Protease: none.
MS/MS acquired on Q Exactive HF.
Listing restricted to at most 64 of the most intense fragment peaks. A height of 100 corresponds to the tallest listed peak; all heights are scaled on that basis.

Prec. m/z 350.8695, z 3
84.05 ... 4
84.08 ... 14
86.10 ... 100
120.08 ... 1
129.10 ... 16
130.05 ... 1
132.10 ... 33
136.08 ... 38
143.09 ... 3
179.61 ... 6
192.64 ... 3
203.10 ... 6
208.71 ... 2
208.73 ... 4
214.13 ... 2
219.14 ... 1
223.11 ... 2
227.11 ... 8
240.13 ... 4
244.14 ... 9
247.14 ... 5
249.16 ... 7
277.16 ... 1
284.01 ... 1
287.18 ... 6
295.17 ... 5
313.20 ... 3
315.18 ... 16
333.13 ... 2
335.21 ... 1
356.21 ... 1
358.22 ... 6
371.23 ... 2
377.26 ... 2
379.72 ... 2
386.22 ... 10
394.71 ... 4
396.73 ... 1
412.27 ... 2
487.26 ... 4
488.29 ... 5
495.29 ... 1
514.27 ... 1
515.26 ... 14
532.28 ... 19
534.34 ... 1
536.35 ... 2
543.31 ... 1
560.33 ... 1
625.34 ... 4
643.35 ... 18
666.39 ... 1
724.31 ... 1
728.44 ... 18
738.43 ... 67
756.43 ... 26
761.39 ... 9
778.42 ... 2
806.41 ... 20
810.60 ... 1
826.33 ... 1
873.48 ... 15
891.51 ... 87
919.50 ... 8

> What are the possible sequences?
SRAAEKLYL (99%)

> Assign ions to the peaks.
86.10: L/I immonium
891.51: a8
738.43: b7-H2O
136.08: Y immonium
132.10: y1
756.43: b7
643.35: b6
728.44: a7
315.18: b3
515.26: b5
84.08: K-NH3 immonium
386.22: b4
244.14: b2
919.50: b8
227.11: b2-NH3
358.22: a4
287.18: a3
295.17: y2
487.26: a5
84.05: E-H2O immonium
625.34: b6-H2O
536.35: y4
371.23: int. EKL
277.16: y2-H2O

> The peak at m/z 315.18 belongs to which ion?
m/z 315.18 corresponds to b3, i.e. the first 3 residues (SRA), charge 1+.